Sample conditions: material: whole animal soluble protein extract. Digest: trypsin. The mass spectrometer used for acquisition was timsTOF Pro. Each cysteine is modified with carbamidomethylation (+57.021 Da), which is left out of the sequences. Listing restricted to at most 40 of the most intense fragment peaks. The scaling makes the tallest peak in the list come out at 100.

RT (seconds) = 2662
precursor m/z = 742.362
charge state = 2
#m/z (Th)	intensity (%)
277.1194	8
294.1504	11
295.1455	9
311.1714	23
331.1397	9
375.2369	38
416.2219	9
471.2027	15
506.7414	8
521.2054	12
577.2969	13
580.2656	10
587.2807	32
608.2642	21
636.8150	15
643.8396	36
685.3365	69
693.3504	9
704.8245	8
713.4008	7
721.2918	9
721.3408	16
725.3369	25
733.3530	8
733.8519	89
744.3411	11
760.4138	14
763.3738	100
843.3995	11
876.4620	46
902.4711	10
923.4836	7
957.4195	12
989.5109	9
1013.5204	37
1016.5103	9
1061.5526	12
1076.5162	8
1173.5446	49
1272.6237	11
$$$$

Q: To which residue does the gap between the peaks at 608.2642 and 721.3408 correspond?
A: Observed difference: 113.0766. Matching residue: leucine or isoleucine (L/I). Residue mass: 113.0841.

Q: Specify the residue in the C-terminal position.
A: That is arginine (R).

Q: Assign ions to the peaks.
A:
mz,ion
763.3738,y6
733.8519,p-NH3++
685.3365,y11++
1173.5446,y9
876.4620,y7
375.2369,y3
1013.5204,y8
587.2807,y9++
311.1714,b3
608.2642,b5
721.3408,b6
636.8150,y10++
471.2027,b4
577.2969,y5
1272.6237,y10
294.1504,b3-NH3
580.2656,a5
693.3504,a6
733.3530,p-H2O++

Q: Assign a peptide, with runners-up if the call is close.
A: NPVCHIWSDISR (99%)

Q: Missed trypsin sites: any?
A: Missed sites: 0.

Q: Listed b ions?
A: b3, b4, b5 and b6.

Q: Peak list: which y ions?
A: y3, y5, y6, y7, y8, y9, y10 and y11.

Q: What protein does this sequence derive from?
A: Diacylglycerol kinase (JYZ213_LOCUS25764, A0A818WBG2, Adineta steineri), residues 186 to 197; it is shared, with other genes numbering 8.